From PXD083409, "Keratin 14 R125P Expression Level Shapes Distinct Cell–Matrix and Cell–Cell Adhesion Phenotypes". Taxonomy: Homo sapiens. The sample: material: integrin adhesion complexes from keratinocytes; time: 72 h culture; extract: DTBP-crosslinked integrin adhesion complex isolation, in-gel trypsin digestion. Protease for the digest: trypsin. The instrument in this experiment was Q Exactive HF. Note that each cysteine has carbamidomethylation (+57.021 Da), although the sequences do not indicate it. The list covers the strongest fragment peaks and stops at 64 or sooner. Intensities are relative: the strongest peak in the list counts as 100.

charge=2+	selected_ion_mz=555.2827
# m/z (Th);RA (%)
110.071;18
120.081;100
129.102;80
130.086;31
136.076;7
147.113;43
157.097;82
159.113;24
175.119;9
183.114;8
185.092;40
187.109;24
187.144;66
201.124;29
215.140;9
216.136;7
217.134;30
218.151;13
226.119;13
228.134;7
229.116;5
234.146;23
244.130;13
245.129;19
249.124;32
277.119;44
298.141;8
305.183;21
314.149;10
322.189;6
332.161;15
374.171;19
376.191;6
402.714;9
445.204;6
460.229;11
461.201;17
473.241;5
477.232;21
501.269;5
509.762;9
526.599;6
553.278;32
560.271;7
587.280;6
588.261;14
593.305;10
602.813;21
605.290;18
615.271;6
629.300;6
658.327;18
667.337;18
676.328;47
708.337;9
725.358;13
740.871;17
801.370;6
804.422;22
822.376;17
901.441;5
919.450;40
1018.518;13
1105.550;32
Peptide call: (-17.03)-QVYGLNFASK (secure, 98%)
Modifications: cyclisation to pyroglutamate on the N-terminus; Mass error: -4.0 ppm; Explained intensity: 27%; Neutral mass: 1108.551 Da; Order not fixed by the main ion series: Q1-Y3, G4-N6
Ion assignments:
  120.081 immonium F
  129.102 y1-H2O
  147.113 y1
  130.086 y1-NH3
  234.146 y2
  305.183 y3
  374.171 b3
  658.327 b6
  183.114 a2
  136.076 immonium Y
  216.136 y2-H2O